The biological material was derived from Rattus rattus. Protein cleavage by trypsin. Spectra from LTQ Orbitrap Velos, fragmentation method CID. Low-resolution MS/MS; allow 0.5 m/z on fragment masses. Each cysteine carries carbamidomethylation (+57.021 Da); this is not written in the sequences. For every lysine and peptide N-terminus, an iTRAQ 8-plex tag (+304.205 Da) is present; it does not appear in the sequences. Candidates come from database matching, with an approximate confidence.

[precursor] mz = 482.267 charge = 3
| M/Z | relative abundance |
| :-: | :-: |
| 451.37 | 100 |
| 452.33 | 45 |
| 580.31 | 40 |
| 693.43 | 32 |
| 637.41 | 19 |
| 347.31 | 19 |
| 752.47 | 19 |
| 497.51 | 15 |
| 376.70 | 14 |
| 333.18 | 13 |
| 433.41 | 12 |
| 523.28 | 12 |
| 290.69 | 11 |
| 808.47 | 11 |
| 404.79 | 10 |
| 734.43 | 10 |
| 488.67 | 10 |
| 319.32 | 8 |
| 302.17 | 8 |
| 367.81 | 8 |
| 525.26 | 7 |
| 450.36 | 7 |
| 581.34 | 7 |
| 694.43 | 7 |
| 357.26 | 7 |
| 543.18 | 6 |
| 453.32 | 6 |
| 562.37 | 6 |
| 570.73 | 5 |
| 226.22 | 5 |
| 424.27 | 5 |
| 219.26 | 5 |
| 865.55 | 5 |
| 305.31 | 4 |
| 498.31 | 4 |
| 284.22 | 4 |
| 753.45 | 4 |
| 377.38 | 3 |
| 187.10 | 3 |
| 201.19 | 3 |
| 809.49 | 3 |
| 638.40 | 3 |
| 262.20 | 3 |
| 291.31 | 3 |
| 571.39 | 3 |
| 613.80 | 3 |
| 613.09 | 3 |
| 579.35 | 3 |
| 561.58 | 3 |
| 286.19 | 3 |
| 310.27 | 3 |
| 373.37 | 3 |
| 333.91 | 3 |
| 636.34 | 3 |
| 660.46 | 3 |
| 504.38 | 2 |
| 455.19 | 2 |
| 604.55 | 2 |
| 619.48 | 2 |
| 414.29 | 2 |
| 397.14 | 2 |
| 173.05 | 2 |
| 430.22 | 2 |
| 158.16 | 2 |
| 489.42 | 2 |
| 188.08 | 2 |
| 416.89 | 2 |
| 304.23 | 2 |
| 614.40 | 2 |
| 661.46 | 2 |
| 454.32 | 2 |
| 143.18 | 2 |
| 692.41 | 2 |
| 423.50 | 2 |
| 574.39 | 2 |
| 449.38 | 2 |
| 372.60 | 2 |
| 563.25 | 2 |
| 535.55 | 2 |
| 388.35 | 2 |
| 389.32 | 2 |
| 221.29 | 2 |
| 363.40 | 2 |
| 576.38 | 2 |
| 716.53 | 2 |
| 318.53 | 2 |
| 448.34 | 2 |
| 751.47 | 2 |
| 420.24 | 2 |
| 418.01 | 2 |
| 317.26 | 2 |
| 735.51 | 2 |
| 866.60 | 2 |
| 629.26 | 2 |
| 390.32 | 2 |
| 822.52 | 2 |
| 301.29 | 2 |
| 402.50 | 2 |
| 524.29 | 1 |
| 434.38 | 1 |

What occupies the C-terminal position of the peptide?
Lysine, i.e. K.

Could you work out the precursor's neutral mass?
(m/z − 1.00728) × 3 = 1443.779 Da.

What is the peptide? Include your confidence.
M[Oxidation]EGNLEK
Probability: 95%
Alternative assignments: none in contention

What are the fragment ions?
451.37 y1, 580.31 y2, 290.69 y2^2+, 693.43 y3, 347.31 y3^2+, 497.51 y6^2+, 752.47 b4, 376.70 b4^2+, 865.55 b5, 562.37 y2-H2O, 734.43 b4-H2O, 563.25 y2-H2O iso1, 694.43 y3 iso1, 735.51 b4-H2O iso1, 753.45 b4 iso1, 866.60 b5 iso1

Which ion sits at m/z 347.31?
m/z 347.31 represents y3^2+, namely the last 3 residues (LEK), charge 2+.

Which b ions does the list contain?
b4 and b5.